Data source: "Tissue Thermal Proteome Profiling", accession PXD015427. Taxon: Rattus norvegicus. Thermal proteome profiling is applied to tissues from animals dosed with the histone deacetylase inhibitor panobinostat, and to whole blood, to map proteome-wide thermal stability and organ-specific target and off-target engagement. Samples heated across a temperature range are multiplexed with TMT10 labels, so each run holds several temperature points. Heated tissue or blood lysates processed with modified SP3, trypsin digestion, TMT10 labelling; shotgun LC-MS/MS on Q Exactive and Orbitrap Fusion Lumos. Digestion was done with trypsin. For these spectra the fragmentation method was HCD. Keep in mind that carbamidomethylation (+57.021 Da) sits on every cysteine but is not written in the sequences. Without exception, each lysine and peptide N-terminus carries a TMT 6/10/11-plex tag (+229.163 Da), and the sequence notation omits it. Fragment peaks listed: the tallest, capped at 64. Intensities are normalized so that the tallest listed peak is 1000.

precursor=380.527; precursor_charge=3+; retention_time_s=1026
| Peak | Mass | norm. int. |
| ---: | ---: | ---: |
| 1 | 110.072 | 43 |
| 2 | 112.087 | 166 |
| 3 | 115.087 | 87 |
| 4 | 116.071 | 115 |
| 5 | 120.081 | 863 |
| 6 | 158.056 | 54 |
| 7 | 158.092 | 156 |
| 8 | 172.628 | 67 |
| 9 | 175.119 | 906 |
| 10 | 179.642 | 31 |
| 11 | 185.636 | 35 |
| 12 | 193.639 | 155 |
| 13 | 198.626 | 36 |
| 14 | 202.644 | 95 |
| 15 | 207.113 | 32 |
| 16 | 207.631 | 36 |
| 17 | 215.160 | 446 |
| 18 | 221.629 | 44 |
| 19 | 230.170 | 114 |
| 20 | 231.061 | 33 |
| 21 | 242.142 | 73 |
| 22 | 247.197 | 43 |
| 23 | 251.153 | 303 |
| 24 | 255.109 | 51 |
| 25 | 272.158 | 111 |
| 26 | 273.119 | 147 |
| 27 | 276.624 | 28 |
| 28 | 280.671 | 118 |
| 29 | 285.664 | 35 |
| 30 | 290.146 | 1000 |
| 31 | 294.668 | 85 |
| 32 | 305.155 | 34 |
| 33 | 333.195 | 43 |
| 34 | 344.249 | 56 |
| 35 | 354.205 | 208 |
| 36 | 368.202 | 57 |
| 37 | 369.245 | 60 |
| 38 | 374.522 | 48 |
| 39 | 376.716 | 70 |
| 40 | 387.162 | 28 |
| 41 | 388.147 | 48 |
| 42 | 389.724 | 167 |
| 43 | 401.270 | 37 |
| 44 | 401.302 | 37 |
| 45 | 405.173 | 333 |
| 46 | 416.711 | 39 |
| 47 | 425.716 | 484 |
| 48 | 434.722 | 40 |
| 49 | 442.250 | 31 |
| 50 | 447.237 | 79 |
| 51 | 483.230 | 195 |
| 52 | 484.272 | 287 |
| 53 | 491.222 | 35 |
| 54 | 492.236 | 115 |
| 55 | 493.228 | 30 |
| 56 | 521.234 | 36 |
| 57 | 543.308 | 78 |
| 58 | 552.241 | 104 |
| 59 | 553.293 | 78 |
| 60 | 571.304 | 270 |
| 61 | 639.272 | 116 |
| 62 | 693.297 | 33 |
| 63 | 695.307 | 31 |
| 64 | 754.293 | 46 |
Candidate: RDSFDDR [very strong, 99%]
Formula: C44[13C]4H75N14[15N]O17 | Monoisotopic mass: 1138.5570 Da | Share of listed intensity explained: 68% | Measured neutral mass: 1138.559 Da | Stretches of unproven order: none
Fragment ions:
175.119,y1
290.146,y2
405.173,y3
552.241,y4
276.624,y4^2+
639.272,y5
754.293,y6
193.639,b1^2+
251.153,b2^2+
294.668,b3^2+
368.202,b4^2+
425.716,b5^2+
483.230,b6^2+
158.092,y1-17
273.119,y2-17
387.162,y3-18
388.147,y3-17
484.272,b2-17
571.304,b3-17
285.664,b3-18^2+
416.711,b5-18^2+
374.522,precursor-18^3+
231.061,internal DD
112.087,R-17 immonium
120.081,F immonium
230.170,intact tag